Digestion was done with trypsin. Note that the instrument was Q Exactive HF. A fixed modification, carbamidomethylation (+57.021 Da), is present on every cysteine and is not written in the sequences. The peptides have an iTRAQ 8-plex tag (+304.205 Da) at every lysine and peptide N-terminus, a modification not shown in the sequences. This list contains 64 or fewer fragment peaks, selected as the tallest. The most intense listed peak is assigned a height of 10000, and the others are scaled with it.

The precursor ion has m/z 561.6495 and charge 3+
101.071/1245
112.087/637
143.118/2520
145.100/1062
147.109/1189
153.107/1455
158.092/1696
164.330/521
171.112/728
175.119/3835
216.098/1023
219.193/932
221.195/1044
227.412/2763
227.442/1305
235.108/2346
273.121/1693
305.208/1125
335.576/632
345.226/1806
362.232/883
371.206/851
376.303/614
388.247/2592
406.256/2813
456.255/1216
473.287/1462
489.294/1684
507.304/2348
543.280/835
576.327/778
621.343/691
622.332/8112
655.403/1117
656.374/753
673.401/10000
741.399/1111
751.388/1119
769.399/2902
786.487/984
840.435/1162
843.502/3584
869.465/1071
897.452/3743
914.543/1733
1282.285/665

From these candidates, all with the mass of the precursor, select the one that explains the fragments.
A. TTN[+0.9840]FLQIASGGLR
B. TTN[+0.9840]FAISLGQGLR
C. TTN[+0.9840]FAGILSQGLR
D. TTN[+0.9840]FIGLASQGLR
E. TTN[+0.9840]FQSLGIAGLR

Candidate C: TTN[+0.9840]FAGILSQGLR. Per candidate, the matched b and y ions number 8 for A, 10 for B, 13 for C, 8 for D and 9 for E.

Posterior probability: 0.99
What each peak is: y1 = 175.119; y3 = 345.226; y4 = 473.287; y6 = 673.401; y7 = 786.487; y8 = 843.502; y9 = 914.543; b1 = 406.256; b2 = 507.304; b3 = 622.332; b4 = 769.399; b5 = 840.435; b6 = 897.452; y1-NH3 = 158.092; y4-NH3 = 456.255; y5-NH3 = 543.280; y6-NH3 = 656.374; b2-H2O = 489.294; b4-H2O = 751.388; a6 = 869.465; int. GI-CO = 143.118; int. GI = 171.112; int. SQ = 216.098; int. SQG = 273.121; imm Q = 101.071; imm R-NH3 = 112.087